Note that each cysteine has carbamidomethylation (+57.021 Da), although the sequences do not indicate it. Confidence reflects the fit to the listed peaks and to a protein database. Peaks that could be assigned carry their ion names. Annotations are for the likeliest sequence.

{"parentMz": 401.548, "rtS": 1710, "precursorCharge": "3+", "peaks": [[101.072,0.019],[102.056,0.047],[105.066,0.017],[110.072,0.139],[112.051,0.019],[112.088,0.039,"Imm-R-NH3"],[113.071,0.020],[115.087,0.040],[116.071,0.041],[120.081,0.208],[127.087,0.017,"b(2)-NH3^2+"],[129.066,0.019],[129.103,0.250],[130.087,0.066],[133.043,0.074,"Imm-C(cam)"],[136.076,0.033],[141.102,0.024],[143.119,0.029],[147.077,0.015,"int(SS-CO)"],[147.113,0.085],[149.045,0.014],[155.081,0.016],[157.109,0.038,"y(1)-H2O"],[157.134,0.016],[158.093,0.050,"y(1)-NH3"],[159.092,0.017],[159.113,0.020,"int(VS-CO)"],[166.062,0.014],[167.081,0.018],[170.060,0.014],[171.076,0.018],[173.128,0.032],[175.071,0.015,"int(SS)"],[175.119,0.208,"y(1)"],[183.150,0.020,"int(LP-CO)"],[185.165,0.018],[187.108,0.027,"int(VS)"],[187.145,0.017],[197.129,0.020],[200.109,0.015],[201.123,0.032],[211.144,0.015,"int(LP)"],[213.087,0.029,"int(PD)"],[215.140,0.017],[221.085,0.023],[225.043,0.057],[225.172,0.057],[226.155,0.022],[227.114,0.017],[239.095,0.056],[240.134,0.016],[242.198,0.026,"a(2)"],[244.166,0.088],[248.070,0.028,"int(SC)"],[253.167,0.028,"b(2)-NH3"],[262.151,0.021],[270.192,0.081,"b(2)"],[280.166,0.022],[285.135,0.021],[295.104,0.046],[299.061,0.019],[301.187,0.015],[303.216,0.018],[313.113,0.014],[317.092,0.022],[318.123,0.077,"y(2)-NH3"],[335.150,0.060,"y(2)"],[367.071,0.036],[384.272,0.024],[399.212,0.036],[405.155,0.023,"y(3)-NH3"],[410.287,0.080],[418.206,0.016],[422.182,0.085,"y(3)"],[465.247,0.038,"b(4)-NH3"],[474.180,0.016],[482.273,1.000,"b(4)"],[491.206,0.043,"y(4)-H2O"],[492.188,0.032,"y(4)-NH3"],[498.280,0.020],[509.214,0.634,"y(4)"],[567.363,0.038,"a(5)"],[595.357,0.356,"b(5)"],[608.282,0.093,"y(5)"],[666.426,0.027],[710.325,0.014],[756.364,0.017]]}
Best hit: RLPDLVSSCR (confidence 99%)
Mods: only the fixed ones
Chemical formula: C49H87N17O16S
Theoretical neutral mass: 1201.6237 Da
Source protein: Proline-rich protein 12 (PRR12, Q9ULL5)
Measured neutral mass: 1201.622 Da

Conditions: The sample comes from Homo sapiens. The sample: material: peripheral blood mononuclear cells; treatment: untreated control; extract: nuclear proteins; method: Q Exactive LC-MS/MS. Proteolysis: trypsin. These are HCD spectra.